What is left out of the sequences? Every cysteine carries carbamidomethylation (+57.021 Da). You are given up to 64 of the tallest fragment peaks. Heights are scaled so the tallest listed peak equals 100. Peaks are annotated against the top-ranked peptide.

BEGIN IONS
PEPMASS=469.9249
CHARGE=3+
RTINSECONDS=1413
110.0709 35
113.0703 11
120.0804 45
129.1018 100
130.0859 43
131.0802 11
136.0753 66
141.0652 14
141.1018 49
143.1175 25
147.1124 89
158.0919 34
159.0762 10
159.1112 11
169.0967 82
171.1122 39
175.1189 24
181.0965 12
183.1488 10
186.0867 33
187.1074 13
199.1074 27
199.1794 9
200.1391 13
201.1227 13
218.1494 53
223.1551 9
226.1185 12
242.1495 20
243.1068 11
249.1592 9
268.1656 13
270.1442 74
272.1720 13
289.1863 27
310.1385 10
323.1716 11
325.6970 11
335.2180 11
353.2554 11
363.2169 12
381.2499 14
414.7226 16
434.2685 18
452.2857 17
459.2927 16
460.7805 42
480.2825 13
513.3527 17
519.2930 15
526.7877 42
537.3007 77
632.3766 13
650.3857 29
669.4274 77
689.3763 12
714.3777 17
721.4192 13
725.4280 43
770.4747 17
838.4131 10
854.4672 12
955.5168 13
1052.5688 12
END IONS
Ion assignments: [(175.1189, "y_1+"), (272.1720, "y_2+"), (513.3527, "y_4+"), (725.4280, "y_6+"), (363.2169, "y_6++"), (854.4672, "y_7+"), (955.5168, "y_8+"), (1052.5688, "y_9+"), (526.7877, "y_9++"), (186.0867, "b_2+"), (243.1068, "b_3+"), (158.0919, "a_2+")]
Proposed peptides: {"NAGLPTEPDKLPR": 0.99}
Mods: none | Chemical formula: C61H102N18O20 | Precursor error: +0.8 ppm | Share of listed intensity explained: 16% | Backbone bonds with an ion: 9 of 12 | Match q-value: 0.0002 | Precursor neutral mass: 1406.753 Da | Order taken from the database: N1-A2, P8-D9, K10-L11

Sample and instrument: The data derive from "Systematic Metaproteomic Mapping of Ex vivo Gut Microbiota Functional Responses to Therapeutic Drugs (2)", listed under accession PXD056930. Sample details: organism: human gut metagenome; material: feces (ex vivo cultured gut microbiota). The peptides result from digestion with trypsin. These are HCD spectra acquired on Orbitrap Exploris 480.